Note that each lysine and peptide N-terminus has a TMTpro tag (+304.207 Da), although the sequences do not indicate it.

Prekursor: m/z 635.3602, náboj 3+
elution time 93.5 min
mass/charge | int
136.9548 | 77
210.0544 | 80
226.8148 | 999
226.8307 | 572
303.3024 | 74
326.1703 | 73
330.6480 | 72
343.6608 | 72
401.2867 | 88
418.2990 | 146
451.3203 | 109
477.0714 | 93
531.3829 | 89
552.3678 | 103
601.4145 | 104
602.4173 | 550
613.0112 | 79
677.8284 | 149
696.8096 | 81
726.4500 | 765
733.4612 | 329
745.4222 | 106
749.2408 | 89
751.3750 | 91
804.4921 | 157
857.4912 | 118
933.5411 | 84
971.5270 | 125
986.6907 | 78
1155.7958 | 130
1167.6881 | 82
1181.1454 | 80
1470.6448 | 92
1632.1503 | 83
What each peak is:
401.2867  y3 +ILR
726.4500  y6 +PID
857.4912  y7 +M
971.5270  y8 +N
418.2990  b1 +L
531.3829  b2 +I
602.4173  b3 +A
733.4612  b4 +M
804.4921  b5 +A
933.5411  b6 +E
326.1703  internal PID
Assignment: LIAMAENMPIDILR
Match confidence: secure
Close rivals: none close
Mods: only the fixed ones
Molecular formula: C78[13C]7H147N19[15N]2O23S2
Calculated monoisotopic mass: 1903.0596 Da
Explained intensity: 42%
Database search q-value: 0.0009

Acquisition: Protease for the digest: trypsin. Data acquired on Orbitrap Fusion Lumos.